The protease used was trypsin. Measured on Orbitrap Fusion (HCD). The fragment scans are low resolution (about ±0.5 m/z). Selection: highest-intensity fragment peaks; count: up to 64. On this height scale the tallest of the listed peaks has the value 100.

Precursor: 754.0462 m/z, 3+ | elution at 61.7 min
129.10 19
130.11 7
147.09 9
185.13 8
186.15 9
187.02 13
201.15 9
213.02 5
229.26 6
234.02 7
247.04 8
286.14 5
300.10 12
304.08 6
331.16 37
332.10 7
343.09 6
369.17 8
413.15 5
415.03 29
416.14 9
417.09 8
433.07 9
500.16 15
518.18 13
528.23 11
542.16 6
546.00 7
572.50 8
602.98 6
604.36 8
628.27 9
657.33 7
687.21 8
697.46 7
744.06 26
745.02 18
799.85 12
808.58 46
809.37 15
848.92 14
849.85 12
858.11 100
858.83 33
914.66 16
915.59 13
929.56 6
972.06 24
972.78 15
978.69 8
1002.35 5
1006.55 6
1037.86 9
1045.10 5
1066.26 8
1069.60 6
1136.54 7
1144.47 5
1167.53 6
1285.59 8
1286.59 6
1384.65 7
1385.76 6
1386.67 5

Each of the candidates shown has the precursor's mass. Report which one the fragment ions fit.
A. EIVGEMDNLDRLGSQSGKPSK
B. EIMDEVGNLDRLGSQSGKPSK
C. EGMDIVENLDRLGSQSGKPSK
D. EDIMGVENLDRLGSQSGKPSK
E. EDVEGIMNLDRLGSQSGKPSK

C: EGMDIVENLDRLGSQSGKPSK. Matches (b and y ions) = 11 for A, 10 for B, 18 for C, 13 for D and 11 for E.

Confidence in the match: 99%
Assigned peaks:
* 147.09 = y1
* 234.02 = y2
* 331.16 = y3
* 1144.47 = y11
* 687.21 = y13 2+
* 744.06 = y14 2+
* 808.58 = y15 2+
* 858.11 = y16 2+
* 914.66 = y17 2+
* 972.06 = y18 2+
* 1037.86 = y19 2+
* 1066.26 = y20 2+
* 187.02 = b2
* 433.07 = b4
* 546.00 = b5
* 129.10 = y1-H2O
* 848.92 = y16-H2O 2+
* 300.10 = b3-H2O
* 528.23 = b5-H2O
* 518.18 = a5
* 572.50 = y16 3+ or y11 2+
* 799.85 = y15-NH3 2+ or y15-H2O 2+